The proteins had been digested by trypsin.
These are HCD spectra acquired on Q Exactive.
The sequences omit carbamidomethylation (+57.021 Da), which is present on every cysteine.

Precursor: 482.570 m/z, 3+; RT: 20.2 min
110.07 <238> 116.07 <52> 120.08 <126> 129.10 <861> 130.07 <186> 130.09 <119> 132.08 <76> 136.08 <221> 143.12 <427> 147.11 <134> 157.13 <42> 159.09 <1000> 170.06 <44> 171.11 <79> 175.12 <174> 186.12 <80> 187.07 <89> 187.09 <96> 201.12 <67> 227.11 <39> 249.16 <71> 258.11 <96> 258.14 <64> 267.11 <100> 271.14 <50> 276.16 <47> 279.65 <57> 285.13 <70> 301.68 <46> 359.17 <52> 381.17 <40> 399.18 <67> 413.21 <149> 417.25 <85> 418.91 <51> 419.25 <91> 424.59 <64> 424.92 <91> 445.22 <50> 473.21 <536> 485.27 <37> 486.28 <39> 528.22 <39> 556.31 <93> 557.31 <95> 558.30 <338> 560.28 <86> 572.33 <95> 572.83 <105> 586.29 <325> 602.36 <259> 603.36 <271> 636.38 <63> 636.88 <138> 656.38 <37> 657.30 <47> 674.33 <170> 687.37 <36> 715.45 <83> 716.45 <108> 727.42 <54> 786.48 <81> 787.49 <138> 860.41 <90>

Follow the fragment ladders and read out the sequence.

Precursor m/z = 482.570, charge = 3+, neutral mass = 1444.688 Da.

y ions: C-terminus first, starting mass water plus a proton (19.018):
y1 147.11: +128.09 = K
y2 276.16: +129.05 = E
y3 413.21: +137.05 = H
y4 560.28: +147.07 = F
y5 674.33: +114.05 = N
y6 860.41: +186.08 = W
End of the y ladder to MH+: 585.29 = an open gap

b fragments, read from the N-terminus, starting with one proton (1.007):
b? 359.17: +358.16 = an open gap
b? 473.21: +114.04 = N
b? 586.29: +113.08 = L/I

Result: (358.16 Da)NLWNFHEK, incomplete where a mass is shown. L is written for L/I.

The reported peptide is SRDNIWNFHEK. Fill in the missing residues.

The gap of 358.16 is SRD, calculated 358.160.
Whole peptide: calculated 1444.685 Da, measured 1444.688.

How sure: 99%
Peak identities:
Imm-H	110.07
Imm-F	120.08
y(1)-H2O+	129.10
y(1)-NH3+	130.09
y(1)+	147.11
Imm-W	159.09
b(2)-NH3+	227.11
y(2)-H2O+	258.14
y(2)+	276.16
b(5)-NH3++	285.13
b(3)+	359.17
int NFH	399.18
y(3)+	413.21
a(4)+	445.22
b(4)+	473.21
int NFHE	528.22
a(5)+	558.30
y(4)+	560.28
b(5)+	586.29
y(5)-NH3+	657.30
y(5)+	674.33
y(6)+	860.41